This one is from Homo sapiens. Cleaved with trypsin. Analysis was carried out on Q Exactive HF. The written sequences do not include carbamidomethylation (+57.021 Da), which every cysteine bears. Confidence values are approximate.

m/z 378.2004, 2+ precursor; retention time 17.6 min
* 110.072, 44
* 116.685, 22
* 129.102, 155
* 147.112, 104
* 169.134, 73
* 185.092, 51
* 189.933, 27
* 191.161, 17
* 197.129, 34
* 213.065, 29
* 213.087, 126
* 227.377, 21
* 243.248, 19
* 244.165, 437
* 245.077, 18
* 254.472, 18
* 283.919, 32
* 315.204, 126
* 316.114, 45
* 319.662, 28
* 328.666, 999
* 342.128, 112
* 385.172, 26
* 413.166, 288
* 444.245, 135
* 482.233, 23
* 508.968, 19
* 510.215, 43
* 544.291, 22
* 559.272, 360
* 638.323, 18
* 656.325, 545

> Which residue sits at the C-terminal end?
Lysine, i.e. K.

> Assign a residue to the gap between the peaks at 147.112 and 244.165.
The interval measures 97.053 and matches proline (P), residue mass 97.053.

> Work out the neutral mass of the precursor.
Evaluating 2 × (m/z − 1.00728) gives 754.386 Da.

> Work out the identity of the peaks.
* 147.112 = y1 +K
* 244.165 = y2 +P
* 315.204 = y3 +A
* 444.245 = y4 +E
* 559.272 = y5 +D
* 656.325 = y6 +P
* 328.666 = y6 2+
* 197.129 = b2 +VP
* 129.102 = y1-H2O
* 319.662 = y6-H2O 2+
* 169.134 = a2
* 185.092 = internal-PD-CO
* 213.087 = internal-PD
* 245.077 = internal-DE
* 316.114 = internal-DEA
* 342.128 = internal-PDE
* 413.166 = internal-PDEA

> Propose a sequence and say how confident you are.
VPDEAPK
Reliability: 99%

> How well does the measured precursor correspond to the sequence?
Theoretical m/z 378.2003; mass error +0.2 ppm.

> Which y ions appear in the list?
y1, y2, y3, y4, y5 and y6.

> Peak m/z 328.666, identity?
The ion y6 2+ gives the peak at m/z 328.666; it corresponds to the last 6 residues (PDEAPK), charge 2+.

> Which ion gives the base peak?
The signal at m/z 328.666 corresponds to y6 2+, namely the last 6 residues (PDEAPK), charge 2+.